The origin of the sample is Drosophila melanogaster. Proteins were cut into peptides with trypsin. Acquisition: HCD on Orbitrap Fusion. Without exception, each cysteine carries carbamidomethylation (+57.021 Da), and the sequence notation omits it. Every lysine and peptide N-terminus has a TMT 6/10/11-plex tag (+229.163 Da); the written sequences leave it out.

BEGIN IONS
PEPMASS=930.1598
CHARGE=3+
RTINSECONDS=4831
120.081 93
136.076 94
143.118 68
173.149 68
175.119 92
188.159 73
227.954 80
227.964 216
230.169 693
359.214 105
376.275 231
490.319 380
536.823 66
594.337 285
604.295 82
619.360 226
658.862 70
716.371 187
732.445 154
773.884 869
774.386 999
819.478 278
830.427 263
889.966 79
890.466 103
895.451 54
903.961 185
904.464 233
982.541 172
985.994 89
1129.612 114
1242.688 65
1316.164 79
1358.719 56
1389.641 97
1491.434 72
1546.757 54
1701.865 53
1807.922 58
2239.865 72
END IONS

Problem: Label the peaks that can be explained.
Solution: 376.275 (y1 +K) | 490.319 (y2 +N) | 619.360 (y3 +E) | 732.445 (y4 +L) | 819.478 (y5 +S) | 982.541 (y6 +Y) | 1129.612 (y7 +F) | 1242.688 (y8 +L) | 359.214 (b1 +E) | 536.823 (b6(2+)) | 594.337 (b7(2+) +D) | 658.862 (b8(2+) +E) | 716.371 (b9(2+) +D) | 1546.757 (b10 +D) | 773.884 (b10(2+)) | 830.427 (b11(2+) +L) | 903.961 (b12(2+) +F) | 895.451 (b12-17(2+)) | 120.081 (immonium F) | 136.076 (immonium Y) | 230.169 (cleaved tag) | 774.386 (b10(2+)+i) | 904.464 (b12(2+)+i)

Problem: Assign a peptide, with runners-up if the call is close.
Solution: EGLKGEDEDDLFYSLENK
Estimated probability: 0.90
Other candidates: n/a

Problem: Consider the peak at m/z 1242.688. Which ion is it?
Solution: The annotation at m/z 1242.688 is y8, which stands for the last 8 residues (LFYSLENK), charge 1+.